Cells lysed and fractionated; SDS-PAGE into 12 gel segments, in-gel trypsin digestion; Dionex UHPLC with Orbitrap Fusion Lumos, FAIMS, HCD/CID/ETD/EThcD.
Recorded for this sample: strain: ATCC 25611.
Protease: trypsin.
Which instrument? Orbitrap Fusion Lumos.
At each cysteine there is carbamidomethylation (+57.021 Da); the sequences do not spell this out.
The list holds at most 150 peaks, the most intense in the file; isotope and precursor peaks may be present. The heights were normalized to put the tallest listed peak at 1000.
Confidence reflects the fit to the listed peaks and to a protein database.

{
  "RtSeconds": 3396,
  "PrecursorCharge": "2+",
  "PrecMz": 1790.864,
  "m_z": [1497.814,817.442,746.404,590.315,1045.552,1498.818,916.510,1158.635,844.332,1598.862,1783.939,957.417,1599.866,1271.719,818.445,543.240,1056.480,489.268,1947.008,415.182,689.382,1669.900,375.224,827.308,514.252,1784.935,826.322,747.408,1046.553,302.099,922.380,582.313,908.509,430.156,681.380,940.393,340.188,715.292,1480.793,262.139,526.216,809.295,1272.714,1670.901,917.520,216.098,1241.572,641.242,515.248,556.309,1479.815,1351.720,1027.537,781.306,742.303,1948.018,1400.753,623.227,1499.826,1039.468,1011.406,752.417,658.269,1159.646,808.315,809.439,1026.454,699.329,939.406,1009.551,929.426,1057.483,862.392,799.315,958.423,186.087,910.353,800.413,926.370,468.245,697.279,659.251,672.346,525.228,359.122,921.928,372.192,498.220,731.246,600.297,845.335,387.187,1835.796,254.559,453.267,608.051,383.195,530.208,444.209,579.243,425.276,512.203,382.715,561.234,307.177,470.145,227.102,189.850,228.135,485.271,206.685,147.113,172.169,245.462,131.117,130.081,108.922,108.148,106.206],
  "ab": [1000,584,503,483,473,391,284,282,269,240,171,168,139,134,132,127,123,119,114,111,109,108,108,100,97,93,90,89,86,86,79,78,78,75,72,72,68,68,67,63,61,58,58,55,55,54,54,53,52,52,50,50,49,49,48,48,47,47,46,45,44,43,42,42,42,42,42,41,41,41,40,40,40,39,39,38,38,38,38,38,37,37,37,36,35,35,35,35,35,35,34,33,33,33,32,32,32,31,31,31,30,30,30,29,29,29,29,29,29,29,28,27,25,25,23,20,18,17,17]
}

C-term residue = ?
Lysine (K).

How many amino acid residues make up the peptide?
Number of residues: 33.

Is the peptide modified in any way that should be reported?
Yes, this peptide carries deamidation on N6.

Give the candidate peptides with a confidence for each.
- ANEDLN[+0.9840]GEIVGQYTEYNATPELIEVAGVTNLDK	secure

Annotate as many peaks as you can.
147.113 y1; 186.087 b2; 216.098 internal TN; 227.102 internal PE; 228.135 internal NL; 262.139 y2; 302.099 internal N[+0.9840]GE; 340.188 internal PEL; 359.122 internal NED; 375.224 y3; 415.182 internal LN[+0.9840]GE; 430.156 b4; 444.209 internal TNLD; 453.267 internal PELI; 489.268 y4; 515.248 a5; 525.228 b5-H2O; 526.216 b5-NH3; 543.240 b5; 582.313 internal PELIE; 590.315 y5; 641.242 b6-NH3; 658.269 b6; 681.380 internal PELIEV; 689.382 y6; 697.279 b7-H2O; 715.292 b7; 746.404 y7; 747.408 y7 iso1; 800.413 y8-NH3; 817.442 y8; 818.445 y8 iso1; 826.322 b8-H2O; 827.308 b8-NH3; 844.332 b8; 845.335 b8 iso1; 916.510 y9; 917.520 y9 iso1; 929.426 a9; 939.406 b9-H2O; 940.393 b9-NH3; 957.417 b9; 958.423 b9 iso1; 1027.537 y10-H2O; 1045.552 y10; 1046.553 y10 iso1; 1056.480 b10; 1057.483 b10 iso1; 1158.635 y11; 1159.646 y11 iso1; 1241.572 b12; 1271.719 y12; 1272.714 y12 iso1; 1400.753 y13; 1479.815 y14-H2O; 1480.793 y14-NH3; 1497.814 y14; 1498.818 y14 iso1; 1499.826 y14 iso2; 1598.862 y15; 1599.866 y15 iso1; 1669.900 y16; 1670.901 y16 iso1; 1783.939 y17; 1784.935 y17 iso1; 1947.008 y18; 1948.018 y18 iso1

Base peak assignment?
The signal at m/z 1497.814 is annotated y14: the last 14 residues (PELIEVAGVTNLDK), charge 1+.

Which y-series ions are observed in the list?
y1, y2, y3, y4, y5, y6, y7, y8, y9, y10, y11, y12, y13, y14, y15, y16, y17 and y18.

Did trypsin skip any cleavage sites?
The peptide contains none.

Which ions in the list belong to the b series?
b2, b4, b5, b6, b7, b8, b9, b10 and b12.